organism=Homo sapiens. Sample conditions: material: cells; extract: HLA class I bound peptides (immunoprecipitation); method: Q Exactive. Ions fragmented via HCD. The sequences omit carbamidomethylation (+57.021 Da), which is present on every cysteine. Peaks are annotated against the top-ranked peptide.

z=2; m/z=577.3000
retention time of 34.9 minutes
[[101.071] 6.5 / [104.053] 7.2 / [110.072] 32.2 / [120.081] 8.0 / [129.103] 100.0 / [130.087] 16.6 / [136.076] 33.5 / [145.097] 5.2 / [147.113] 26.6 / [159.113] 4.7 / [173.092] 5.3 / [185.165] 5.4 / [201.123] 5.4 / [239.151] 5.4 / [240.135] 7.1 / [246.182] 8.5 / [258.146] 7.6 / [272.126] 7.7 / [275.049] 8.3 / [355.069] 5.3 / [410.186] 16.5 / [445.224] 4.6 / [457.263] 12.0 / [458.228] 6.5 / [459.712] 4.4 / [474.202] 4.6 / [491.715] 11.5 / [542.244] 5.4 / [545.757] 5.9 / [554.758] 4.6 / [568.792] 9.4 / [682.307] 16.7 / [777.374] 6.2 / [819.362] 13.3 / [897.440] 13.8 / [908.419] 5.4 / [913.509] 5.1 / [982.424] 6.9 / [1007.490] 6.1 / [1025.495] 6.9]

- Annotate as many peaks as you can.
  [(147.113, "y1"), (246.182, "y2"), (897.440, "y7"), (1025.495, "y8"), (777.374, "b6"), (908.419, "b7"), (1007.490, "b8"), (129.103, "y1-H2O"), (130.087, "y1-NH3"), (239.151, "b2-H2O"), (240.135, "b2-NH3"), (568.792, "p-NH3++"), (101.071, "Imm-Q"), (104.053, "Imm-M"), (136.076, "Imm-Y")]

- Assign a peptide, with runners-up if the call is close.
  1) KQYEEVMVK 99%